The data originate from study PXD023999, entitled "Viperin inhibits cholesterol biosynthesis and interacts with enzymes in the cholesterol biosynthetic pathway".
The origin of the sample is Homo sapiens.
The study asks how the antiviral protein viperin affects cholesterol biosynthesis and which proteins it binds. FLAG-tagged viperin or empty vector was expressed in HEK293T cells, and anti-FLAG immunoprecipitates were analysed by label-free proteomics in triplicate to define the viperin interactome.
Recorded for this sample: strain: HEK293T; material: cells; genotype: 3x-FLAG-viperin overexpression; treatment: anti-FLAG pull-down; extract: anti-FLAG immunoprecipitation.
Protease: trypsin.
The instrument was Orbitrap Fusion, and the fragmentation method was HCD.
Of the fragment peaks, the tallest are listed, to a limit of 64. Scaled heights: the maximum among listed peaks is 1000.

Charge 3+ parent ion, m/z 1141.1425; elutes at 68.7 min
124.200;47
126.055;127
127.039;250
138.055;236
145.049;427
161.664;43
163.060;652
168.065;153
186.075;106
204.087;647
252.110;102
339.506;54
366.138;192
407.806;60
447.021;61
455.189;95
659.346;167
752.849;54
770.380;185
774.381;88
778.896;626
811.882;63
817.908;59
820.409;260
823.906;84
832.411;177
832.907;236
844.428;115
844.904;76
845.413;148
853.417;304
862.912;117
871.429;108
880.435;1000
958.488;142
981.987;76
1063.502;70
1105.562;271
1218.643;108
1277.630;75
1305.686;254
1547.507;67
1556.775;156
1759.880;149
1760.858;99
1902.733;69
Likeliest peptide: N[Glycan:HexNAc2Hex9]HSIFLADINQER
Certainty: 90%
Elemental formula: C137H221N23O77
Error: -0.8 ppm
Explained intensity: 53%
Protein match: Palmitoyl-protein thioesterase 1 (PPT1, P50897)
Location: 197-209
Taxon: Homo sapiens
Order not shown by the fragments: N1-H2, I9-R13
Labelled peaks: 138.055: HexNAc fragment oxonium, 168.065: HexNAc-2H2O oxonium, 186.075: HexNAc-H2O oxonium, 204.087: HexNAc oxonium, 252.110: b2, 366.138: HexHexNAc oxonium, 659.346: y5, 774.381: y6, 778.896: Y0 2+, 845.413: y7, 880.435: b8-H2O, 958.488: y8, 981.987: Y2 2+, 1105.562: y9, 1218.643: y10, 1305.686: y11, 1556.775: Y0, 1759.880: Y1